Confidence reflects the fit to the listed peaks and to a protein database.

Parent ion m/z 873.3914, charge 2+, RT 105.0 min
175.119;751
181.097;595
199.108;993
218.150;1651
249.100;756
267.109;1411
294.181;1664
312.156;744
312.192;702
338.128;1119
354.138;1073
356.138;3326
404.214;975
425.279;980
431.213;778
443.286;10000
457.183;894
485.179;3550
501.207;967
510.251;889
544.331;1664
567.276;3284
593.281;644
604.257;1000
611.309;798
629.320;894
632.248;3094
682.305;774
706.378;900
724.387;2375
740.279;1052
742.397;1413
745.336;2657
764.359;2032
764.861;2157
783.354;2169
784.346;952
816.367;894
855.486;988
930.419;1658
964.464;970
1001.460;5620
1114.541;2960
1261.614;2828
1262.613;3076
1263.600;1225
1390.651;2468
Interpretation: MSHEFIAFTDYGEAK
Est. probability: 99%
Mods: none | Molecular formula: C79H112N18O25S | Precursor error: -4.8 ppm | Bond coverage: 11 of 14 | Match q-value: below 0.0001 | Protein: Proline--tRNA ligase (proS, O66690) | Organism: Aquifex aeolicus | Precursor neutral mass: 1744.768 Da | Order taken from the database: M1-S2, G12-E13, A14-K15
Marked peaks:
218.150 y2
249.100 HE-H2O internal
267.109 HE internal
338.128 b3-H2O
354.138 SHE internal
356.138 b3
404.214 y4
457.183 a4
485.179 b4
501.207 SHEF internal
567.276 y5
604.257 a5
632.248 b5
682.305 y6
745.336 b6
764.359 y13^2+
764.861 y13^2+ iso1
783.354 y7
816.367 b7
930.419 y8
1001.460 y9
1114.541 y10
1261.614 y11
1262.613 y11 iso1
1390.651 y12

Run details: The sample was sourced from Aquifex aeolicus. Recorded for this sample: strain: VF5; material: cells; medium: SME mineral medium with thiosulfate under H2/CO2; time: late exponential phase; extract: total protein extract (5% SDS), S-Trap digestion. Digestion enzyme: trypsin. Fragmentation was carried out by HCD, with Q Exactive as the instrument.